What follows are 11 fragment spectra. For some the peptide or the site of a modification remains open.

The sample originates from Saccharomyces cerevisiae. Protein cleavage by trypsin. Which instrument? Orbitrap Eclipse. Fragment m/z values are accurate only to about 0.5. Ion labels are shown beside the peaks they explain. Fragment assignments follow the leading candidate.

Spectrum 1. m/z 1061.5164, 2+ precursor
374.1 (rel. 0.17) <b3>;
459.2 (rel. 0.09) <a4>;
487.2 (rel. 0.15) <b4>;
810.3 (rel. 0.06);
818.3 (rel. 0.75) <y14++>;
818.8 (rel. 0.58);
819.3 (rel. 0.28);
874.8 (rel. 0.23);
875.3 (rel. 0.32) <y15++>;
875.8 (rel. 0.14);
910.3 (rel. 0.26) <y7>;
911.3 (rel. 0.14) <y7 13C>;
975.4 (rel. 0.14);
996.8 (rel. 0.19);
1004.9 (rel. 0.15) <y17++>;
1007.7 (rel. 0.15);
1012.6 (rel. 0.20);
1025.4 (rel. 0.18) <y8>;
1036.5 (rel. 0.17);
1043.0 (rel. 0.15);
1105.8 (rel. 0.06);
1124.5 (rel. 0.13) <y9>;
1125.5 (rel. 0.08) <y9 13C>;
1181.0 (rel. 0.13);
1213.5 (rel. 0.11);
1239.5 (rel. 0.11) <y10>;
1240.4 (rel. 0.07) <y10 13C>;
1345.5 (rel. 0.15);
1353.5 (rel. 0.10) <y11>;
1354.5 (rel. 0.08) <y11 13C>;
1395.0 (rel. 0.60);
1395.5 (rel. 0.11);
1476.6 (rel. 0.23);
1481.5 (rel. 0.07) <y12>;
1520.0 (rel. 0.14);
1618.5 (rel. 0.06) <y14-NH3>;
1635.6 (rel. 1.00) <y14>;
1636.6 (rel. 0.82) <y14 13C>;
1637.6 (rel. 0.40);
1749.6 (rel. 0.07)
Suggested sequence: IPYLPGQNDVDQMEVTFR (very strong, 99%)

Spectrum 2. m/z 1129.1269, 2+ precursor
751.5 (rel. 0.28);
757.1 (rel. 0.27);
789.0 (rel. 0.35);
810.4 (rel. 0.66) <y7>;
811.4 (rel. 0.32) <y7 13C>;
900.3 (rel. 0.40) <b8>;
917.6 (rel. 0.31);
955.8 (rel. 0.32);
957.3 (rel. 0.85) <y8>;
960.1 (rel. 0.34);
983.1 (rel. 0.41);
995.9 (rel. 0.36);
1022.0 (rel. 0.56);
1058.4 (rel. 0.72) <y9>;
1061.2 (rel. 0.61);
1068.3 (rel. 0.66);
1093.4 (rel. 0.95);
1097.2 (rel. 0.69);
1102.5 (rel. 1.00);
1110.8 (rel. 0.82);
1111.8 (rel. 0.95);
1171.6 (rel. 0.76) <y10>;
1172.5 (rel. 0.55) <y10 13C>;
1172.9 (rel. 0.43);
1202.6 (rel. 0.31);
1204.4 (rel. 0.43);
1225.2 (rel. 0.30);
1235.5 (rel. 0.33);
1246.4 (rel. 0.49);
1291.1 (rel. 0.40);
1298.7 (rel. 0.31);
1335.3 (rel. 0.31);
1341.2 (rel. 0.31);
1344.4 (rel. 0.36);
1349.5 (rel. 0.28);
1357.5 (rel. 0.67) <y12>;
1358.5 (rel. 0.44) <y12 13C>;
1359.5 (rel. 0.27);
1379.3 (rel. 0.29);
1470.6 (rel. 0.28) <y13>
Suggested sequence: WLSVTSLLSVLTFSIYNSVK (strong, 90%)

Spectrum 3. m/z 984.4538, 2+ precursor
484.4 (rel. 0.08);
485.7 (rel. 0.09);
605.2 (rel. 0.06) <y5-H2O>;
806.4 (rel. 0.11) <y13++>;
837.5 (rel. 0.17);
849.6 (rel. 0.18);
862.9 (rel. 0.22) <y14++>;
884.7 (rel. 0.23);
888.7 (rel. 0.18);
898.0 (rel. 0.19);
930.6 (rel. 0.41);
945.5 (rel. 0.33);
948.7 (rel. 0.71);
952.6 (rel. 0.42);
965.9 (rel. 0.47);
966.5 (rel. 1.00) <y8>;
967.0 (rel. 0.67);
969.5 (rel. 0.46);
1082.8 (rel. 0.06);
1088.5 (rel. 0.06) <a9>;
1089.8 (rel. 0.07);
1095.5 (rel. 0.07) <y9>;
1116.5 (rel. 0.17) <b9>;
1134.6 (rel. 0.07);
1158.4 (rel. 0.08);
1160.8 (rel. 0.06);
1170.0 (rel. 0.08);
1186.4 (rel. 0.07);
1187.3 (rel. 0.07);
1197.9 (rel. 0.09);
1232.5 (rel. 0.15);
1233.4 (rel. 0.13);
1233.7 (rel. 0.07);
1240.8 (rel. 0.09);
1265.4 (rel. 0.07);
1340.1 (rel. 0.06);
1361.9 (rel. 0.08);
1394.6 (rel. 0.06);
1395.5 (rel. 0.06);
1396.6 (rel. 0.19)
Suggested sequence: NEIKQIM[Oxidation]ENDNVDFDK (strong, 90%)

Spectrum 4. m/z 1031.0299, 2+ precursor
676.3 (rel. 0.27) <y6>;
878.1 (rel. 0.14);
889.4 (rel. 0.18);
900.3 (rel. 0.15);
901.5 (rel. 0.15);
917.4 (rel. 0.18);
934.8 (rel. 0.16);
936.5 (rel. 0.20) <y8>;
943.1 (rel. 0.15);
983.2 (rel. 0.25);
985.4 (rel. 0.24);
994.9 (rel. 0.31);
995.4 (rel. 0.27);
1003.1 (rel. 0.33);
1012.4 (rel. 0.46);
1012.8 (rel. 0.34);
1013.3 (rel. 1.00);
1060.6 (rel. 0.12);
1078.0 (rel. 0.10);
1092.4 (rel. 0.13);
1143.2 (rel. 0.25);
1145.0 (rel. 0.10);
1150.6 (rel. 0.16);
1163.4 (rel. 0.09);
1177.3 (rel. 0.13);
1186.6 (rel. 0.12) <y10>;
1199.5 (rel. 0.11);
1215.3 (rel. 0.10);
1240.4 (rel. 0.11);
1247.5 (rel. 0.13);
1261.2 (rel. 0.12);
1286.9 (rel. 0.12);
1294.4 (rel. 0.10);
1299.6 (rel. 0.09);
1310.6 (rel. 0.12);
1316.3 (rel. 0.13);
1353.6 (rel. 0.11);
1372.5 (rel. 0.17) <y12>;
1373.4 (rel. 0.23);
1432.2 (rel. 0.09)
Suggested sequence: DIISFIDAYSFILQNSSK (strong, 90%)

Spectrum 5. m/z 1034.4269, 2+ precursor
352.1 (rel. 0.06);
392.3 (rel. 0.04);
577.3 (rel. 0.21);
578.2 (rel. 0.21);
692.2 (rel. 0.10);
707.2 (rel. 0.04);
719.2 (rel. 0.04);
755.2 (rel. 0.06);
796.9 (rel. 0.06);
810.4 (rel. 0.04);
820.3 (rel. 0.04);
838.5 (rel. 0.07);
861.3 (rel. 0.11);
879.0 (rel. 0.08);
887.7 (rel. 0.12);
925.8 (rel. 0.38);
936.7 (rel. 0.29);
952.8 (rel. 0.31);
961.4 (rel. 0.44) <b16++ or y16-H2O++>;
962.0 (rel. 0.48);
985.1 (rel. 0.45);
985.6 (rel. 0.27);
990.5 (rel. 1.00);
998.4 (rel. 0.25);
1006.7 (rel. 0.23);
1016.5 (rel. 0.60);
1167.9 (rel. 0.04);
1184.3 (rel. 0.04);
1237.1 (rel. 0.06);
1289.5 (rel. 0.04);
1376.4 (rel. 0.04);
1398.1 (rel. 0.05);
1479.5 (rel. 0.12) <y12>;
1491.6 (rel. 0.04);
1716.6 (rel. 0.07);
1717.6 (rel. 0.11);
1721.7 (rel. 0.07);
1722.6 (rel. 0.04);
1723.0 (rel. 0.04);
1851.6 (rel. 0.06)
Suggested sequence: KDESEEDEEEDQENSKK (strong, 90%)

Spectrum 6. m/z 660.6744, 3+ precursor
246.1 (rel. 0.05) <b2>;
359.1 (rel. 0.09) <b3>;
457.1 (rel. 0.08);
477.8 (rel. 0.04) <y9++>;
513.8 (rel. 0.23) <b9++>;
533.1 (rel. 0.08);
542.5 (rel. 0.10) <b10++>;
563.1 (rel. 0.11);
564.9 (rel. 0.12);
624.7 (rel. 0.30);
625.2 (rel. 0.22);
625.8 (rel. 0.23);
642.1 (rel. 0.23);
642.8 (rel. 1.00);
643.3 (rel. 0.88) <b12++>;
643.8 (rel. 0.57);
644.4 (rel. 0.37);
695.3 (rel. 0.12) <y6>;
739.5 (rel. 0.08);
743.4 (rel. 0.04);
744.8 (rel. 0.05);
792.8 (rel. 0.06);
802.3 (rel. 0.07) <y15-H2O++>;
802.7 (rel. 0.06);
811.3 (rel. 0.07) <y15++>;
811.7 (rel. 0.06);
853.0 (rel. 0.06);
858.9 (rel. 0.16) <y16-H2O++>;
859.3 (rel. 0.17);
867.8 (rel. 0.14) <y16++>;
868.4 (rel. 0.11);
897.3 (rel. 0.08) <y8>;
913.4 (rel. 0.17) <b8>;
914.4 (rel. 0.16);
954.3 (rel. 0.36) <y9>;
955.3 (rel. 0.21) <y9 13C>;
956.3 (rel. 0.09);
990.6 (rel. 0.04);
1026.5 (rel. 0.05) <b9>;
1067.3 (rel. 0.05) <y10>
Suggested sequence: NMIELAQLLGSDYTNGLK (strong, 90%)

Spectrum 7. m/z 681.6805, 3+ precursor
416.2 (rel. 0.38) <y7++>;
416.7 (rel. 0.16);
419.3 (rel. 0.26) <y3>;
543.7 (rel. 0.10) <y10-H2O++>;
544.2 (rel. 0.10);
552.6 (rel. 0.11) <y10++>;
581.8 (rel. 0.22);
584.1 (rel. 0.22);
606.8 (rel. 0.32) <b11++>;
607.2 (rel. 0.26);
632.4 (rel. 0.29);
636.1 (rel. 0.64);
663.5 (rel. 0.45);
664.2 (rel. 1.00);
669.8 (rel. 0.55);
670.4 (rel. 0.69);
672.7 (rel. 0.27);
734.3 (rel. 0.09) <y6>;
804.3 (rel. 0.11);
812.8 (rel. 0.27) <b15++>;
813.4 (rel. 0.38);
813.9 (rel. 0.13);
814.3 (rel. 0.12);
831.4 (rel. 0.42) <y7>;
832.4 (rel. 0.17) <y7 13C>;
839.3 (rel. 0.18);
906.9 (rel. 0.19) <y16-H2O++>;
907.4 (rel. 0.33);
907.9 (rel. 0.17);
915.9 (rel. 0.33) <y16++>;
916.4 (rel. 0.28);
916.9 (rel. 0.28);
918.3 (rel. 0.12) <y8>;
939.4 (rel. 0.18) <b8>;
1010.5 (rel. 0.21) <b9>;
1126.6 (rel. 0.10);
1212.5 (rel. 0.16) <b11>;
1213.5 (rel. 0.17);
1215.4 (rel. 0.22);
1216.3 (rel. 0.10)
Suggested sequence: IVTLEHFVADSPSNNPFR (strong, 90%)

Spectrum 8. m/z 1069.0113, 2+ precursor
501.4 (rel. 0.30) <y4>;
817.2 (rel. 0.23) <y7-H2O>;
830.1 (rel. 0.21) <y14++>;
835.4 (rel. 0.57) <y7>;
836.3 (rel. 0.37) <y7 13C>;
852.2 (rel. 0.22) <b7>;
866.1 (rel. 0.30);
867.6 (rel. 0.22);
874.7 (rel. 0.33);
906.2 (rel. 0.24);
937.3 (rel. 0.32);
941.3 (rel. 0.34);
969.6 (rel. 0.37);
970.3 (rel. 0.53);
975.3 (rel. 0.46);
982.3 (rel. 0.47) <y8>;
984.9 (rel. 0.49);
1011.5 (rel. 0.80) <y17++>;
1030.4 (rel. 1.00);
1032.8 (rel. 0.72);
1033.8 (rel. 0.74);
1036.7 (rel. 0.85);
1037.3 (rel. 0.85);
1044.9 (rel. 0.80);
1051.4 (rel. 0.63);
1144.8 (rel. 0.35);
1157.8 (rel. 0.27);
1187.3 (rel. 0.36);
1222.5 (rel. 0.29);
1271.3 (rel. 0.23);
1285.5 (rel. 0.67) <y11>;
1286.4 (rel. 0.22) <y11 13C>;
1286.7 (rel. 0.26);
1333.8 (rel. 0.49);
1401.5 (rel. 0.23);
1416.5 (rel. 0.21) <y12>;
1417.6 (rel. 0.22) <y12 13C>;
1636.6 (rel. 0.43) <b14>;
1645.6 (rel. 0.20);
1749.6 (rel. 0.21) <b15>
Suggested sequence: DYTVELMTDSFGNYLIQK (strong, 90%)

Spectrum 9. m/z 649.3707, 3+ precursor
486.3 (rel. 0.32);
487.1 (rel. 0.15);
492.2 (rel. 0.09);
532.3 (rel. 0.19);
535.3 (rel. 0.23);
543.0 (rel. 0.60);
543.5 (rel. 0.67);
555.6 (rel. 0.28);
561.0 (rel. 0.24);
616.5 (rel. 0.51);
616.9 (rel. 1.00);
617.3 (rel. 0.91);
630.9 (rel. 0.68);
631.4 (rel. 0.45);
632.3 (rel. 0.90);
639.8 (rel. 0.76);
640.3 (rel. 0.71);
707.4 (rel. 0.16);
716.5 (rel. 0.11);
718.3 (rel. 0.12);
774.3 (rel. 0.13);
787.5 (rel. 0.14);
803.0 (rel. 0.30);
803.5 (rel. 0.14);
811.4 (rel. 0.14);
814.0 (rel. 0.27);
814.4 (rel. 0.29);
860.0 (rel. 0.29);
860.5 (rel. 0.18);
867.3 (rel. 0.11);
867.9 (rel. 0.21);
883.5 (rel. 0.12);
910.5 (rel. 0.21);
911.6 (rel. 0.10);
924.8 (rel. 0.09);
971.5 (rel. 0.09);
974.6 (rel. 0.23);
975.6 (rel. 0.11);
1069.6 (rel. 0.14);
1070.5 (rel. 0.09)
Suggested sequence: unassigned

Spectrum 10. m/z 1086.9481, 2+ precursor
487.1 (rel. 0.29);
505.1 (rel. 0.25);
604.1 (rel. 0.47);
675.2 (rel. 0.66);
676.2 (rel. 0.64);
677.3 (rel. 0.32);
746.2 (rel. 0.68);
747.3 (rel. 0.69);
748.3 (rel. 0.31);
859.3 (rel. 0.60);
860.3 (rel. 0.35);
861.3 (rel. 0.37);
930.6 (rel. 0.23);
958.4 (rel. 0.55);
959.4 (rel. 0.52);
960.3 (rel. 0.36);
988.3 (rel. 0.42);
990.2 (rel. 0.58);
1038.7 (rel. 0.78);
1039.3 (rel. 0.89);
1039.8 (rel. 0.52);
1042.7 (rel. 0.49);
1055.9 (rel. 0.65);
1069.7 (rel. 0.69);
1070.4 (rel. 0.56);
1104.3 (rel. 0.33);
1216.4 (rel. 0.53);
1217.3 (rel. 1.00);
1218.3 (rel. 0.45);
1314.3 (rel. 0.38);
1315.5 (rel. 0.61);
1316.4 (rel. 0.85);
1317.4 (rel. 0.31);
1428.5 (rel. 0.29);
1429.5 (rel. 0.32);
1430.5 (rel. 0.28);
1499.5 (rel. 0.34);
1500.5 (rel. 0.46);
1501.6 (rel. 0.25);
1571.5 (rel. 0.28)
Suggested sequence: no reliable match

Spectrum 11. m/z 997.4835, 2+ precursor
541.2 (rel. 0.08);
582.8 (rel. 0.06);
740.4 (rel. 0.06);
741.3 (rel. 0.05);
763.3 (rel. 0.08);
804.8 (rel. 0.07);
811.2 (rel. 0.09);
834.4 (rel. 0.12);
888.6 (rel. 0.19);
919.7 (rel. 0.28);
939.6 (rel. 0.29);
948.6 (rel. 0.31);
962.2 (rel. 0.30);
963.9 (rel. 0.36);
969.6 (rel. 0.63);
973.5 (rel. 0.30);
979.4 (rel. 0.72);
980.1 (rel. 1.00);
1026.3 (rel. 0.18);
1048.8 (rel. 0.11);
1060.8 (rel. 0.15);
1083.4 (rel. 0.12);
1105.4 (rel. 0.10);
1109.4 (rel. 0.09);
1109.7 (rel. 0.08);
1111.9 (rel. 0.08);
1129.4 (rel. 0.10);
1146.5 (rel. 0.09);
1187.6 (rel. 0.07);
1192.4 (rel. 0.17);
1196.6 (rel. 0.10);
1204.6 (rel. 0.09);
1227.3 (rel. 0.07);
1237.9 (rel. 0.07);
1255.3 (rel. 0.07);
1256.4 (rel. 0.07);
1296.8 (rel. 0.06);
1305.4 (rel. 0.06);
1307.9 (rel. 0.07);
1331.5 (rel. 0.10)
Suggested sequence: no reliable match